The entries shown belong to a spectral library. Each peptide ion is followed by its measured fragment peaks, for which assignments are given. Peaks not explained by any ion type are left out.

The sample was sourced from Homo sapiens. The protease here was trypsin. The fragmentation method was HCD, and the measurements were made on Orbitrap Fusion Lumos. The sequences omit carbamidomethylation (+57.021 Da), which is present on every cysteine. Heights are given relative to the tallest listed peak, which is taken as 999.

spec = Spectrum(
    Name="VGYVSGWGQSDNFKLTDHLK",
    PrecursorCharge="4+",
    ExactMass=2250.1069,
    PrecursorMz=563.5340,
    peaks={157.097: (83, "b2"), 159.092: (470, "W immonium"), 186.087: (62, "internal GQ"), 187.109: (78, "internal VS"), 193.097: (96, "internal GY-CO"), 221.092: (56, "internal GY"), 244.108: (61, "internal GW"), 320.162: (180, "b3"), 331.141: (75, "internal SGW"), 391.235: (60, "a4"), 397.256: (82, "y3"), 419.229: (57, "b4"), 506.263: (45, "b5"), 545.273: (50, "b6-H2O"), 613.331: (65, "y5"), 615.829: (72, "y10++"), 650.342: (49, "y11-H2O++"), 659.345: (523, "y11++"), 714.371: (55, "y12-H2O++"), 714.859: (45, "y12-NH3++"), 723.375: (267, "y12++"), 726.414: (95, "y6"), 742.878: (107, "y13-H2O++"), 751.886: (999, "y13++"), 844.922: (47, "y14++"), 854.511: (72, "y7"), 873.432: (75, "y15++"), 873.939: (109, "y15++ iso1"), 916.950: (136, "y16++"), 917.452: (212, "y16++ iso1")}
)
Estimated probability: 0.99